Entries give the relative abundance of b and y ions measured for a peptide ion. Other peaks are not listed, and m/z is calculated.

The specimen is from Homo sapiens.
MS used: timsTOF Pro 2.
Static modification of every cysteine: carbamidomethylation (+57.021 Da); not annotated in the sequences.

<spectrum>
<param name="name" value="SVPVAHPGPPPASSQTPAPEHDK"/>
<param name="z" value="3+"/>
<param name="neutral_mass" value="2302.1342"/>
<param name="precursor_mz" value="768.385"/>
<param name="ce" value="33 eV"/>
<m_z>625.294 696.331 745.399 755.886 779.878 793.384 842.452 856.916 894.432 1010.498 1021.508 1022.490 1059.024</m_z>
<i>37 100 33 63 37 43 33 58 4 59 59 52 23</i>
<ann>"y5" "y6" "b8" "b16^2" "y15^2" "y7" "b9" "y17^2" "y8" "y20^2" "b21^2" "y9" "y21^2"</ann>
</spectrum>

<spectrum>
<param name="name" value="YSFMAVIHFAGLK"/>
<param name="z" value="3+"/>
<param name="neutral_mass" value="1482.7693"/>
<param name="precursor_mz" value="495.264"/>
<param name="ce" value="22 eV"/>
<m_z>251.103 317.218 336.695 393.237 398.171 478.290 529.212 535.324 543.810 600.249 612.797 617.344 660.860 672.383 699.317 785.467 884.535 955.572 1086.613</m_z>
<i>49 39 60 70 56 58 51 46 65 39 73 72 100 37 60 56 29 5 37</i>
<ann>"b2" "y3" "y6^2" "y7^2" "b3" "y9^2" "b4" "y5" "y10^2" "b5" "b11^2" "y11^2" "y12^2" "y6" "b6" "y7" "y8" "y9" "y10"</ann>
</spectrum>

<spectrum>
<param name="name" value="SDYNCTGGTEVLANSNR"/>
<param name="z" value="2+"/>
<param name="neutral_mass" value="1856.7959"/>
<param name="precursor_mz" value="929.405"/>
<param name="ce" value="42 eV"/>
<m_z>366.130 376.194 480.173 490.237 561.274 640.203 674.358 741.251 773.426 855.294 902.469 956.341 1003.517 1060.538 1117.560 1218.607 1368.574</m_z>
<i>55 39 42 38 100 55 41 25 27 29 15 70 35 44 40 13 5</i>
<ann>"b3" "y3" "b4" "y4" "y5" "b5" "y6" "b6" "y7" "b8" "y8" "b9" "y9" "y10" "y11" "y12" "b13"</ann>
</spectrum>

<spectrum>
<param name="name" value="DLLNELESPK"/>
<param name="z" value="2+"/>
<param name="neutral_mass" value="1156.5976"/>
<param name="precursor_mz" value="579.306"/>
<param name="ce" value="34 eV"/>
<m_z>229.118 244.166 460.240 573.324 816.410 929.494 1011.499</m_z>
<i>37 86 51 32 100 64 63</i>
<ann>"b2" "y2" "y4" "y5" "y7" "y8" "b9"</ann>
</spectrum>

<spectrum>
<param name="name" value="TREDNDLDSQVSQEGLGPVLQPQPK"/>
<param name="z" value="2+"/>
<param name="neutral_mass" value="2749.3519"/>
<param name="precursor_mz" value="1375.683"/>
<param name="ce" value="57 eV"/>
<m_z>469.277 710.420 731.295 959.406 963.562 1133.668 1273.566 1360.598</m_z>
<i>100 70 45 34 40 29 15 21</i>
<ann>"y4" "y6" "b6" "b8" "y9" "y11" "b11" "b12"</ann>
</spectrum>

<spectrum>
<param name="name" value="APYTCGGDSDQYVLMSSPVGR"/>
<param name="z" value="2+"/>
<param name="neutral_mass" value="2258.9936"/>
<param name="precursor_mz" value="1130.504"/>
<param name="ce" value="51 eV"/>
<m_z>332.160 428.262 433.208 515.294 593.239 602.326 650.260 733.366 822.309 846.450 945.519 1024.368 1108.582 1236.641 1438.699 1553.726</m_z>
<i>76 79 100 64 57 45 7 40 34 62 54 47 41 21 7 68</i>
<ann>"b3" "y4" "b4" "y5" "b5" "y6" "b6" "y7" "b8" "y8" "y9" "b10" "y10" "y11" "y13" "y14"</ann>
</spectrum>

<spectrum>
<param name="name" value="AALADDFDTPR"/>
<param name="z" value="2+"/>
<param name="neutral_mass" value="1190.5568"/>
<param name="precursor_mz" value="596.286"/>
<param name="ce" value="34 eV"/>
<m_z>256.166 327.203 373.219 488.246 635.315 750.342 865.369 936.406 1049.490 1120.527</m_z>
<i>69 39 52 38 52 67 81 100 46 9</i>
<ann>"b3" "b4" "y3" "y4" "y5" "y6" "y7" "y8" "y9" "y10"</ann>
</spectrum>

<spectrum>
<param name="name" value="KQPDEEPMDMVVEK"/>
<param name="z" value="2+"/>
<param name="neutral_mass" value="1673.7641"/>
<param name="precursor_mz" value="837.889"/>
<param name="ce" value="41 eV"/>
<m_z>257.161 276.155 375.224 469.241 474.292 598.283 605.333 727.326 851.400 948.453 1070.446 1077.495 1201.486 1206.538 1300.555 1418.618</m_z>
<i>57 43 47 62 45 44 31 34 34 34 41 50 33 100 33 26</i>
<ann>"b2" "y2" "y3" "b4" "y4" "b5" "y5" "b6" "y7" "y8" "b9" "y9" "b10" "y10" "b11" "y12"</ann>
</spectrum>

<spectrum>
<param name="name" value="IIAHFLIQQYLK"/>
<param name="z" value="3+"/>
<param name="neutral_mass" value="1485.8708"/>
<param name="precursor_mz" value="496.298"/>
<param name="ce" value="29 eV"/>
<m_z>423.260 435.271 551.319 582.340 595.340 614.348 630.859 679.377 687.401 695.424 792.461 808.508 905.545 936.567 1052.614 1189.673</m_z>
<i>20 33 23 35 46 39 32 36 28 100 57 23 28 28 67 29</i>
<ann>"y3" "b4" "y4" "b5" "y9^2" "b10^2" "y10^2" "y5" "y11^2" "b6" "y6" "b7" "y7" "b8" "y8" "y9"</ann>
</spectrum>